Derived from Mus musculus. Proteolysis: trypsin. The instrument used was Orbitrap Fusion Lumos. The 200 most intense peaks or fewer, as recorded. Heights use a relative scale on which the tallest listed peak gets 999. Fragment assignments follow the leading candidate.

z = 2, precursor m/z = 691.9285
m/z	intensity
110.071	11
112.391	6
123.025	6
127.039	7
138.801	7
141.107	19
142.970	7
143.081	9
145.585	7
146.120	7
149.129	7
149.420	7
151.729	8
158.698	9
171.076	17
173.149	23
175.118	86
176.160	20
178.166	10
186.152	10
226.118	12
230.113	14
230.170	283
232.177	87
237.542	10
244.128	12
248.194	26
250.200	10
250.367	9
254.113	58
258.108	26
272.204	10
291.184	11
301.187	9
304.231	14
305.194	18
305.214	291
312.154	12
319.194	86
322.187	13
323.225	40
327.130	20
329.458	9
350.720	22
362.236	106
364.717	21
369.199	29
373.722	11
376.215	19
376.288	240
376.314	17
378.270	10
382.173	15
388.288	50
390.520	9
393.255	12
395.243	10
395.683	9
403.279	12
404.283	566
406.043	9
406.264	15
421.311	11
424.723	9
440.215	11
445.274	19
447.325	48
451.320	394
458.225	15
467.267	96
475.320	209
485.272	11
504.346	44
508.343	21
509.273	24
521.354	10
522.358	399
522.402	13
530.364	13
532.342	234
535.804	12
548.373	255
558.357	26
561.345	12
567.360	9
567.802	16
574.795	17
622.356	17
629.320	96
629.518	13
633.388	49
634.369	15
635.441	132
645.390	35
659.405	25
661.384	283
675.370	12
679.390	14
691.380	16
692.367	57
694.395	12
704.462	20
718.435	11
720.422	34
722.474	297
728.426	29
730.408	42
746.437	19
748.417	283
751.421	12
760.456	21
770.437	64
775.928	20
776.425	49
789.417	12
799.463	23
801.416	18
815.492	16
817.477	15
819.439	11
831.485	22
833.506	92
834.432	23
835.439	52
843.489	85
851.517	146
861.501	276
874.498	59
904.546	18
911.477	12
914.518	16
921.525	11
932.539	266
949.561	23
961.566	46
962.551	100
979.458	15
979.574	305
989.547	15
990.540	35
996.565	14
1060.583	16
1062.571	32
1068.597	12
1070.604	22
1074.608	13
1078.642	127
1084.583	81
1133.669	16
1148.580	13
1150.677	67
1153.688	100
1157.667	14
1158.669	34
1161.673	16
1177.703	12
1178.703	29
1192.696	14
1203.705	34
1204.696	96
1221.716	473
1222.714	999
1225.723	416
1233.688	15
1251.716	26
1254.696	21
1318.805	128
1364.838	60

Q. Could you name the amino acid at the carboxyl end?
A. That is lysine (K).

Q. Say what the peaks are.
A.
ion	m/z
y1	451.320
y2	522.358
y3	635.441
y4	722.474
y5	851.517
y6	979.574
b1	404.283
b2	532.342
b3	661.384
b4	748.417
b5	861.501
b6	932.539
y4-H2O	704.462
y5-H2O	833.506
y6-H2O	961.566
y6-NH3	962.551
b4-H2O	730.408
b5-H2O	843.489
a1	376.288
a2	504.346
a3	633.388
a4	720.422
a6	904.546
internal-QE-CO	230.113
internal-QE	258.108
internal-QESL	458.225
whole tag	305.214

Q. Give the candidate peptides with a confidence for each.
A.
1) (+304.21)-VQESLAK(+304.21) [99%]

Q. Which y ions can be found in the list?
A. y1, y2, y3, y4, y5 and y6.

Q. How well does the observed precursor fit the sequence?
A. The error is -0.1 ppm, given a calculated m/z of 691.9286.